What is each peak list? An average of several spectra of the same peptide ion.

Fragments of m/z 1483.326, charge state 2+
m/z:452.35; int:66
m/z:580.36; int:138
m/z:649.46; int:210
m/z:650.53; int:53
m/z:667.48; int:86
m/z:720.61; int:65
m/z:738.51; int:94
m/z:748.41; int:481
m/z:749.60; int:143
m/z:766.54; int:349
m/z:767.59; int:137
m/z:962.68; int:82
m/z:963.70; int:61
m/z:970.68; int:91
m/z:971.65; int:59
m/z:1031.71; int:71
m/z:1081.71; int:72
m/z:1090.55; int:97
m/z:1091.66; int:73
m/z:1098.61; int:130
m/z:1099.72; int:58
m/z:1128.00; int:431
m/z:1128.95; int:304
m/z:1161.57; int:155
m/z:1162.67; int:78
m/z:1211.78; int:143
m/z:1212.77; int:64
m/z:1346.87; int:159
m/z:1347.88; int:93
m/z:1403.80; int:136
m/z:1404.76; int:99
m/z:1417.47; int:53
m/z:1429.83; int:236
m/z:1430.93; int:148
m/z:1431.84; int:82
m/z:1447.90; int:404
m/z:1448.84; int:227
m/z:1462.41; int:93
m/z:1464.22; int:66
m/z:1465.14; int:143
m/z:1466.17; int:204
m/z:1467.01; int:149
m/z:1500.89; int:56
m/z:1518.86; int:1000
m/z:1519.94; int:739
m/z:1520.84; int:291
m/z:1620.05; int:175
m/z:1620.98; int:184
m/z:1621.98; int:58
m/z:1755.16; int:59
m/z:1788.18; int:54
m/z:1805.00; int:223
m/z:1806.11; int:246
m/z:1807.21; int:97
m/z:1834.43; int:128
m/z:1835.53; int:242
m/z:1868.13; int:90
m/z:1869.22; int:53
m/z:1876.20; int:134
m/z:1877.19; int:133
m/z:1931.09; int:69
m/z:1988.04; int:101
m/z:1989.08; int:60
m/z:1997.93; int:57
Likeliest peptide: [iTRAQ8plex]-FQSVPVQAGQTPPLLQYFGTLLTR (0.99)
Matched intensity: 66%; Cleavages seen: 12 of 23
Assignments: 970.68 is y8; 1098.61 is y9; 1211.78 is y10; 1518.86 is y13; 1620.05 is y14; 1805.00 is y16; 1876.20 is y17; 452.35 is b1; 580.36 is b2; 667.48 is b3; 766.54 is b4; 962.68 is b6; 1346.87 is b10; 1447.90 is b11; 1755.16 is b14; 1868.13 is b15; 1081.71 is y9-17; 1403.80 is y12-18; 1500.89 is y13-18; 1788.18 is y16-17; 649.46 is b3-18; 748.41 is b4-18; 1429.83 is b11-18; 738.51 is a4; 767.59 is b4+i; 963.70 is b6+i; 971.65 is y8+i; 1099.72 is y9+i; 1212.77 is y10+i; 1347.88 is b10+i; 1404.76 is y12-18+i; 1448.84 is b11+i; 1519.94 is y13+i; 1620.98 is y14+i; 1806.11 is y16+i; 1869.22 is b15+i; 1877.19 is y17+i

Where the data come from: Organism: Arabidopsis thaliana. MS/MS fragmentation: CID. Fragment masses are of low resolution, good to about 0.5 m/z.